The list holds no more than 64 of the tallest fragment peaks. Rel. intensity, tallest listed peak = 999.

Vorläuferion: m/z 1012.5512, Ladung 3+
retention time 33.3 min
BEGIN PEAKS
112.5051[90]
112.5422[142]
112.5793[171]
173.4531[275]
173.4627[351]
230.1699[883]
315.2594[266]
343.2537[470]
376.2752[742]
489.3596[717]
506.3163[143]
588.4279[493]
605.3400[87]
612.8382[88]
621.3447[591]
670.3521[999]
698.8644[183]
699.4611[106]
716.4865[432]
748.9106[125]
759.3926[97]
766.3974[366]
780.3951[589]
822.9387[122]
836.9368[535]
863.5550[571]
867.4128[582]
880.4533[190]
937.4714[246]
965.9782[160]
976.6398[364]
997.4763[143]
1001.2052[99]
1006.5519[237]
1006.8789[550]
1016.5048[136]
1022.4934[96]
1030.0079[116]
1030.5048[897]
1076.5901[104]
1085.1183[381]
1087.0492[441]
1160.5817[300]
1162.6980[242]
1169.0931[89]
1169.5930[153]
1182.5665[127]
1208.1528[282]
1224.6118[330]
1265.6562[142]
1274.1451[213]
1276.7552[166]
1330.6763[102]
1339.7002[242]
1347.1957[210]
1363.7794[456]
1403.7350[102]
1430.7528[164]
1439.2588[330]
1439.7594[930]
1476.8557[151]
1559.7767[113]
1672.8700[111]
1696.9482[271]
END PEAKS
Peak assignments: 670.3521 (b7^2), 1030.5048 (b14^2), 230.1699 (intact tag), 376.2752 (y1), 489.3596 (y2), 621.3447 (b3), 780.3951 (b9^2), 867.4128 (b5), 863.5550 (y5), 1006.8789 (precursor-NH3^3), 836.9368 (b10^2), 588.4279 (y3), 343.2537 (b1), 1363.7794 (y10), 1087.0492 (b15^2), 716.4865 (y4), 1085.1183 (y15^2), 976.6398 (y6), 1224.6118 (b17^2), 1160.5817 (b16^2), 1208.1528 (y17^2), 1696.9482 (y13), 315.2594 (a1), 937.4714 (b12^2), 1339.7002 (b7), 1162.6980 (y8), 1006.5519 (precursor-H2O^3), 1274.1451 (b18^2), 1347.1957 (y19^2), 880.4533 (b11^2), 698.8644 (b8^2), 1276.7552 (y9), 965.9782 (b13^2), 1476.8557 (y11), 506.3163 (b2), 1265.6562 (y18^2), 1559.7767 (b9), 1672.8700 (b10), 699.4611 (y4-NH3), 1330.6763 (b19^2), 612.8382 (b6^2)
Suggested sequence: (tmt)-IYDMDK(tmt)DGYISNGELFQVLK(tmt)
Confidence: firm
Also possible: nothing close
Modifications: a TMT 6/10/11-plex tag on the N-terminus, a TMT 6/10/11-plex tag on K6 and a TMT 6/10/11-plex tag on K20
Monoisotopic mass: 3034.6294 Da
Mass error: +0.8 ppm
Cleavages seen: 18 of 19
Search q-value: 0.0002
Neutral mass: 3034.632 Da

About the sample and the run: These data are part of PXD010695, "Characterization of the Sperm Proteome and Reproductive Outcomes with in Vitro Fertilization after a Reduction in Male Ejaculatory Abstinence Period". This one is from Homo sapiens. Sample conditions: material: sperm from semen; clinical group: normal. The enzyme used for digestion was trypsin. Fragmentation: HCD; instrument: Orbitrap Fusion.